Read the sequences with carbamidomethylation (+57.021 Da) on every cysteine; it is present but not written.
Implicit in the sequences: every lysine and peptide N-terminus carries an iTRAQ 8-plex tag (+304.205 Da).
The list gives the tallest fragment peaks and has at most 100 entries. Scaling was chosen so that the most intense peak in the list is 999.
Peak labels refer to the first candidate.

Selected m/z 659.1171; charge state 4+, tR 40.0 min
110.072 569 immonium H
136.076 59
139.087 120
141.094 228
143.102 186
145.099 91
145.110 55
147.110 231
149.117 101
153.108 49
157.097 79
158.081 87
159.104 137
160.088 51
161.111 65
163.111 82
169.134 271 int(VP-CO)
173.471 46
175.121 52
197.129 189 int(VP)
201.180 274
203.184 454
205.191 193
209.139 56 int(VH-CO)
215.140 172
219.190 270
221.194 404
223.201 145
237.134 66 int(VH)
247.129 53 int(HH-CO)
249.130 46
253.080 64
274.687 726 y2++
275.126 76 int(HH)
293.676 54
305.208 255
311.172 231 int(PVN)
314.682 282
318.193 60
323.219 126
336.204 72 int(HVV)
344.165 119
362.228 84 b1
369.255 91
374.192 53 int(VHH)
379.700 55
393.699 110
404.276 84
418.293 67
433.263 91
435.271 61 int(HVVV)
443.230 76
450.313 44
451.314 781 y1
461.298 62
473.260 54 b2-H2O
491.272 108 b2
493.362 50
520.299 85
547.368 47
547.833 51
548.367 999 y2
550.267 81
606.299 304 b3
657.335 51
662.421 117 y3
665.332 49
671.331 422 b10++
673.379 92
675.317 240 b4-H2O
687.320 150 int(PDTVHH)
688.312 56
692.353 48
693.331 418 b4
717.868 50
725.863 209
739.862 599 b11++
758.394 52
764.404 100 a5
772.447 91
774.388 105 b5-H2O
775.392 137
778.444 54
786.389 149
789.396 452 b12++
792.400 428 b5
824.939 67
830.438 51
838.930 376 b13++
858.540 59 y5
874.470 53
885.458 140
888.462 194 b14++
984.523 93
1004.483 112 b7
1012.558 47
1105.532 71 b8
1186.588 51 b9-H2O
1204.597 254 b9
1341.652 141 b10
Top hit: GEDSVPDTVHHVVVPVNPK - 99%
Mods: only the fixed ones
Elemental formula: C103[13C]14H189N31[15N]2O35
Precursor mass error: -1.6 ppm
Intensity explained: 56%
Precursor neutral mass: 2632.439 Da
Order taken from the database: P6-D7, P15-V16

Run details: The material is from Sus scrofa domesticus. Conditions of this sample: run type: fraction series; strain: Duroc x Landrace x Large White crossbred; material: longissimus dorsi skeletal muscle; multiplexed diets: control (1.31% lysine), lysine deficiency (0.83% lysine), lysine rescue, pooled reference; fraction: 12. Enzymatic digestion was performed using trypsin. Acquired on Orbitrap Fusion with HCD.